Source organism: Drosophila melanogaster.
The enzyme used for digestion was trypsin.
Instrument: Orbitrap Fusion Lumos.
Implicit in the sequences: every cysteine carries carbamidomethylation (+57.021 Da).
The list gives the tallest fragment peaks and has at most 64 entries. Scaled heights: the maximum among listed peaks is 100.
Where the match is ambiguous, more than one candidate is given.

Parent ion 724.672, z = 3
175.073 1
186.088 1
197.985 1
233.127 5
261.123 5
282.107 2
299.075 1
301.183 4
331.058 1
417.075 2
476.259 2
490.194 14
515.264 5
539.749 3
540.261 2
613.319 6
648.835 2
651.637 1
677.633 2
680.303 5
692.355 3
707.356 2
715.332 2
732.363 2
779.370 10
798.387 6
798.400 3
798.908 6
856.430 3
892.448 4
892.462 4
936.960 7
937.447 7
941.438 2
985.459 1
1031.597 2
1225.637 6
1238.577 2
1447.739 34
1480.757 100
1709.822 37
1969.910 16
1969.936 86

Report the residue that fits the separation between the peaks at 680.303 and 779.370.
Delta = 99.067; match: valine (V) (residue mass 99.068).

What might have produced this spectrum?
DSPYNDPSAPVHIVTGSAGCK (99%)

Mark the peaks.
  175.073 a2
  233.127 internal PY-CO
  261.123 internal PY
  282.107 b3-H2O
  490.194 internal PYND
  515.264 y10 2+
  613.319 y12 2+
  648.835 y13 2+
  680.303 y7
  692.355 y14 2+
  732.363 y15-NH3 2+
  779.370 y8
  798.400 y16 2+
  892.462 y9
  936.960 y18 2+
  985.459 y19 2+
  1225.637 y12
  1480.757 y15
  1709.822 y17
  1969.936 y19

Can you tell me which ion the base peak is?
The peak at m/z 1480.757 is the ion y15, which here means the last 15 residues (PSAPVHIVTGSAGCK), charge 1+.

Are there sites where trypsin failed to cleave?
Zero missed sites.